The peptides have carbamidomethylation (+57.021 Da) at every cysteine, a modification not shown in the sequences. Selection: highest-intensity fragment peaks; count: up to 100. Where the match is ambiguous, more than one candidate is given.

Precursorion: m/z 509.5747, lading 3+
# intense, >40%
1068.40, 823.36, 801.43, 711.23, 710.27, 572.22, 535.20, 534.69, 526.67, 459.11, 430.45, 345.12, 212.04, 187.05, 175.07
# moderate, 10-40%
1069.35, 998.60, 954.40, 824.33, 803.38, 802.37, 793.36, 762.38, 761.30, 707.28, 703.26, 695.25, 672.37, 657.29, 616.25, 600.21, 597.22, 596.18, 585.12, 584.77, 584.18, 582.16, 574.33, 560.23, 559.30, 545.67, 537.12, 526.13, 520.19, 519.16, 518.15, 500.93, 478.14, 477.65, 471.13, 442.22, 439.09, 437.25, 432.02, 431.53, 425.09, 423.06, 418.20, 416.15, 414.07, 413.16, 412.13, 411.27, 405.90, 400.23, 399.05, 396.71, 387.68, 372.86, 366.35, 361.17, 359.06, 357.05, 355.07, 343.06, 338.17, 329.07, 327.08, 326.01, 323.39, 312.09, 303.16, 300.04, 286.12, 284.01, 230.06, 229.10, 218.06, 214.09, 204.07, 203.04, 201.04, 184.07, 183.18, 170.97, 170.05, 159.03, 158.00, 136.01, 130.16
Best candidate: NNMVNMLNHFHR
ID confidence: 99%
PTMs: none; Elemental formula: C64H99N23O17S2; Precursor mass error: -0.5 ppm; Bonds covered: 9 of 11; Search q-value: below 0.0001; Protein: LamG-like jellyroll fold domain-containing protein (Tery_2255, Q112U0); Position in protein: 1363-1374
Peak annotations: y1-NH3 = 158.00; y1 = 175.07; a2 = 201.04; b2-NH3 = 212.04; b2 = 229.10; y2 = 312.09; b3-NH3 = 343.06; b4 or y3 = 459.11; y7^2 = 477.65; y8^2 or b9^2 = 534.69; y9^2 = 584.77; y4 = 596.18; y11^2 = 707.28; y5 = 710.27; y5 isotope = 711.23; y6 = 823.36; y6 isotope = 824.33; y7 = 954.40; y8 or b9 = 1068.40

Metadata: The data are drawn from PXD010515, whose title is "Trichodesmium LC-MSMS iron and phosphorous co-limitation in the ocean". Sampled organism(s): Trichodesmium erythraeum IMS101. Conditions of this sample: strain: IMS101. The proteins were cleaved with trypsin. The instrument was Orbitrap Fusion. Low-resolution MS/MS; allow 0.5 m/z on fragment masses.